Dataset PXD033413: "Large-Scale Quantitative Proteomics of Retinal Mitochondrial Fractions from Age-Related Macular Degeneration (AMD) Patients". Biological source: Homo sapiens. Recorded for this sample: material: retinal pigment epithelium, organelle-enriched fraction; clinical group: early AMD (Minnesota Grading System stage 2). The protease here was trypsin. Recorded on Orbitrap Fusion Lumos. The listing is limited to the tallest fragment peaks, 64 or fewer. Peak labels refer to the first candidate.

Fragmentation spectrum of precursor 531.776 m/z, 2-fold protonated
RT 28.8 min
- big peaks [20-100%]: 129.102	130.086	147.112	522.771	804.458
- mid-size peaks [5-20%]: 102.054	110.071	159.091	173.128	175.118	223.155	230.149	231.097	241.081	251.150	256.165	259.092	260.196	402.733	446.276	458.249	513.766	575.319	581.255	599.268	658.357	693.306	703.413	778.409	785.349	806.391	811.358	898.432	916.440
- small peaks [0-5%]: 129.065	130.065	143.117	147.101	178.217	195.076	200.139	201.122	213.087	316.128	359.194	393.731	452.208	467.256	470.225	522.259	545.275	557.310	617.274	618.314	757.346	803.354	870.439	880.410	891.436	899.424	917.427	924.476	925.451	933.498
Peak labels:
147.112,y1 +K
260.196,y2 +L
446.276,y3 +W
575.319,y4 +E
703.413,y5 +K
804.458,y6 +T
402.733,y6^2
933.498,y7 +E
467.256,y7^2
259.092,b2 +EE
617.274,b5 +TKE
803.354,b6 +W
916.440,b7 +L
129.102,y1-18
130.086,y1-17
557.310,y4-18
393.731,y6-18^2
458.249,y7-18^2
241.081,b2-18
470.225,b4-18
599.268,b5-18
785.349,b6-18
898.432,b7-18
102.054,a1
231.097,a2
522.771,prec-18^2
230.149,int. TK
316.128,int. EW
359.194,int. ETK
159.091,immonium W
Possible sequences: {"EETKEWLK": 0.99}
Formula: C48H75N11O16
Intensity explained: 70%
Bonds covered: 7 of 7
Protein: Anoctamin-10 (ANO10, Q9NW15)
Location: 29-36
Organism: Homo sapiens
Order taken from the database: none